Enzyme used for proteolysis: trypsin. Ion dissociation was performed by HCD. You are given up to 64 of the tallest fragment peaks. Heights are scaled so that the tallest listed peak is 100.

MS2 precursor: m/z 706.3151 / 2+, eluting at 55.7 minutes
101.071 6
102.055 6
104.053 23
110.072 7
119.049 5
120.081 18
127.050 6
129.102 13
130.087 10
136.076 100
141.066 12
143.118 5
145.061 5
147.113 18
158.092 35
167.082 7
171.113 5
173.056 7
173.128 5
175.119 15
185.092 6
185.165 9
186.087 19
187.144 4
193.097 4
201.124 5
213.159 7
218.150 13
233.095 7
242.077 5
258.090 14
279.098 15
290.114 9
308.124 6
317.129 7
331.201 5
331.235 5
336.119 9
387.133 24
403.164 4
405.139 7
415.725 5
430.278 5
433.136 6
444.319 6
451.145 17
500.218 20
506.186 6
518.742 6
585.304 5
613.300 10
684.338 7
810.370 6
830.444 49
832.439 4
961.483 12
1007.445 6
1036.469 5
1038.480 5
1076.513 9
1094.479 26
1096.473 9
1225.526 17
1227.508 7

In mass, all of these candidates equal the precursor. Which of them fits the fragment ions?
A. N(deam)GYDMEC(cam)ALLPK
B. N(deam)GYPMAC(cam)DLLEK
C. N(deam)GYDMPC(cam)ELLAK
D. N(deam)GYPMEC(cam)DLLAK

C: N(deam)GYDMPC(cam)ELLAK.

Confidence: 98%
What each peak is: 102.055 -> Imm-E, 104.053 -> Imm-M, 129.102 -> y1-H2O, 130.087 -> y1-NH3, 136.076 -> Imm-Y, 145.061 -> a2, 147.113 -> y1, 173.056 -> b2, 201.124 -> y2-NH3, 218.150 -> y2, 258.090 -> PC(cam) internal, 279.098 -> YD internal, 308.124 -> a3, 331.235 -> y3, 336.119 -> b3, 387.133 -> PC(cam)E internal, 403.164 -> C(cam)EL internal, 415.725 -> y7²⁺, 433.136 -> b4-H2O, 444.319 -> y4, 451.145 -> b4, 500.218 -> PC(cam)EL internal, 613.300 -> PC(cam)ELL internal, 684.338 -> PC(cam)ELLA internal, 830.444 -> y7, 961.483 -> y8, 1076.513 -> y9